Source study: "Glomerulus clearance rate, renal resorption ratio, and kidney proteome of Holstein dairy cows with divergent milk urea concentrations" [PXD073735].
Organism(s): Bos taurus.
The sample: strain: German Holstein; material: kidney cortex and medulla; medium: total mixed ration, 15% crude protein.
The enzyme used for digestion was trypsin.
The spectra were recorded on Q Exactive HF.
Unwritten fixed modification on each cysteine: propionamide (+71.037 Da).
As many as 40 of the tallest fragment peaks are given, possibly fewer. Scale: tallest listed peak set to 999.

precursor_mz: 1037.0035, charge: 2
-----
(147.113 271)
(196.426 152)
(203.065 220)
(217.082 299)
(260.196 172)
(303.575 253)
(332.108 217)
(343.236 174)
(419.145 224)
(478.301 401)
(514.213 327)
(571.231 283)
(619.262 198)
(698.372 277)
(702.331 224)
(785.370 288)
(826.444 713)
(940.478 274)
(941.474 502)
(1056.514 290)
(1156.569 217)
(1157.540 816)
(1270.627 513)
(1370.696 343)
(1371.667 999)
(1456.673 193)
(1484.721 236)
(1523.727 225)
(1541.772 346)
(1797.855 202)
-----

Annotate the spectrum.
- y1, 147.113
- y2, 260.196
- y4, 478.301
- y8, 826.444
- y9, 941.474
- y10, 1056.514
- y11, 1157.540
- y12, 1270.627
- y13, 1371.667
- y15, 1541.772
- b2, 217.082
- b3, 332.108
- b4, 419.145
- b7, 702.331
- b5-H2O, 514.213
- b6-H2O, 571.231
- b8-H2O, 785.370
- int(DS), 203.065

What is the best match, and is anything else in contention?
SEDSLGLTITDN(+0.98)GAGYAFIK
Estimated confidence: almost certain, 98%
Competing matches: -